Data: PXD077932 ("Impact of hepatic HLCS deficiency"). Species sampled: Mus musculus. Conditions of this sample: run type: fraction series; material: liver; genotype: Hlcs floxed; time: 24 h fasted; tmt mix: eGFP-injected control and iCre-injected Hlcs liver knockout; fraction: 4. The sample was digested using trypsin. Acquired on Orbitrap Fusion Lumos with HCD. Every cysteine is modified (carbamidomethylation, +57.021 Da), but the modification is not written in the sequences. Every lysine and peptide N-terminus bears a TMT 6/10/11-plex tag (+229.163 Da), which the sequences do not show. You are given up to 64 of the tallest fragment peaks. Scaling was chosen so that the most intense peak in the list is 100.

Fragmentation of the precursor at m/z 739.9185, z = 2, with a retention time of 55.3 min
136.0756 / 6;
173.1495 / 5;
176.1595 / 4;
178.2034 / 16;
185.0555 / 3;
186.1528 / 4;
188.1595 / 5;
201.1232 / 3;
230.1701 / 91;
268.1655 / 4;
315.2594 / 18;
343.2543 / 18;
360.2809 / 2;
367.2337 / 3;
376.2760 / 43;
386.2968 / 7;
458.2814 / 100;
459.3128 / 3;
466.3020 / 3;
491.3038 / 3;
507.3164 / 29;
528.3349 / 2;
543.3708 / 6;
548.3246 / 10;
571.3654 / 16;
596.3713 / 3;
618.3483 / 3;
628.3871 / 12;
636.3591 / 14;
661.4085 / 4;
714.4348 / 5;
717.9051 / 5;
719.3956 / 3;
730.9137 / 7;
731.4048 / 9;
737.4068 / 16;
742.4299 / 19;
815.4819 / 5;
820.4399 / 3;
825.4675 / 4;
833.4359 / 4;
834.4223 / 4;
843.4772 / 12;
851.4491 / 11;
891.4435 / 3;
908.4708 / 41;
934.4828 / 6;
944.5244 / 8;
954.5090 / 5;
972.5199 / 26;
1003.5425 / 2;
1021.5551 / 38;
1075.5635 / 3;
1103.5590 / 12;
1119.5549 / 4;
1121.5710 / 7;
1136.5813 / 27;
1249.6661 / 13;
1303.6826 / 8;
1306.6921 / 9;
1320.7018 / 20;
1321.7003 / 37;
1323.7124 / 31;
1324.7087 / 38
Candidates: {"LDIGNTEMK": "confident"}
Modifications: only the fixed ones
Mass error: +0.6 ppm
Explained intensity: 70%
Bond coverage: 8 of 8
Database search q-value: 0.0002
Species: Mus musculus
Residues whose order the peaks leave open: none
Assigned peaks: 230.1701: intact tag; 315.2594: a1; 343.2543: b1; 376.2760: y1; 458.2814: b2; 507.3164: y2; 543.3708: a3; 571.3654: b3; 618.3483: y3-H2O; 628.3871: b4; 636.3591: y3; 714.4348: a5; 719.3956: y4-H2O; 730.9137: p-H2O++; 731.4048: p-NH3++; 737.4068: y4; 742.4299: b5; 815.4819: a6; 825.4675: b6-H2O; 833.4359: y5-H2O; 834.4223: y5-NH3; 843.4772: b6; 851.4491: y5; 891.4435: y6-NH3; 908.4708: y6; 944.5244: a7; 954.5090: b7-H2O; 972.5199: b7; 1003.5425: y7-H2O; 1021.5551: y7; 1075.5635: a8; 1103.5590: b8; 1119.5549: y8-NH3; 1136.5813: y8